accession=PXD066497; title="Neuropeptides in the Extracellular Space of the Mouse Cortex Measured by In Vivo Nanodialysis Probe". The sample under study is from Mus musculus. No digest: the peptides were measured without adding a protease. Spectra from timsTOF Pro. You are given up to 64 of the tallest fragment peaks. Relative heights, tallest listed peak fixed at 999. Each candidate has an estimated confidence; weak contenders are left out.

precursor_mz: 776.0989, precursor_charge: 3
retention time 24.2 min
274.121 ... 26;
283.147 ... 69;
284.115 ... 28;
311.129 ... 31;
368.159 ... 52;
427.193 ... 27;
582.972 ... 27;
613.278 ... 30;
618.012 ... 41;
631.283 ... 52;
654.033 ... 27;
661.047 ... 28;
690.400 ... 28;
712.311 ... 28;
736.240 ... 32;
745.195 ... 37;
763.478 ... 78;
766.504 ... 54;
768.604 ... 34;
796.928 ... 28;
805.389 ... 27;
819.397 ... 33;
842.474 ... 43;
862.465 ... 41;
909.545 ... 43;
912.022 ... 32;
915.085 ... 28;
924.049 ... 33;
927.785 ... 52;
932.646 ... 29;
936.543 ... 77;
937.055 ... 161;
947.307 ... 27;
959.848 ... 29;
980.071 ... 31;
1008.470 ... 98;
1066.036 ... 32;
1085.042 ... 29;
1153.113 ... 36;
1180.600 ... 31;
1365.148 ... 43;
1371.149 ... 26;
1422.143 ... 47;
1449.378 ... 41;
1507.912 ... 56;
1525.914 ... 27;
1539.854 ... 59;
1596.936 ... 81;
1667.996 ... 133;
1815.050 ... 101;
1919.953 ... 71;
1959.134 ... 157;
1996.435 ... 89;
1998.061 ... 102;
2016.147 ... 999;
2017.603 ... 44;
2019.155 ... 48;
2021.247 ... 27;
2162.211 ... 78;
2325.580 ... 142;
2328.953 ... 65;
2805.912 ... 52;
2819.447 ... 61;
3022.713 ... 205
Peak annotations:
- 766.50: y6
- 1525.91: y12
- 763.48: y12(2+)
- 1668.00: y14 +AA
- 1815.05: y15 +F
- 936.54: y16(2+) +G
- 1959.13: y17 +S
- 980.07: y17(2+)
- 2016.15: y18 +G
- 368.16: b3 +YFG
- 712.31: b7-H2O
- 2162.21: b19-H2O
- 283.15: a2
Shortlist: {"YFGSGFAAPFFIVRHQLLKK": "very likely"}
Theoretical neutral mass: 2325.2786 Da
Backbone bonds with an ion: 7 of 19
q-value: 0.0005
From protein: Cytochrome c oxidase subunit 7C, mitochondrial (Cox7c, P17665)
Residues: 44-63
Protein's organism: Mus musculus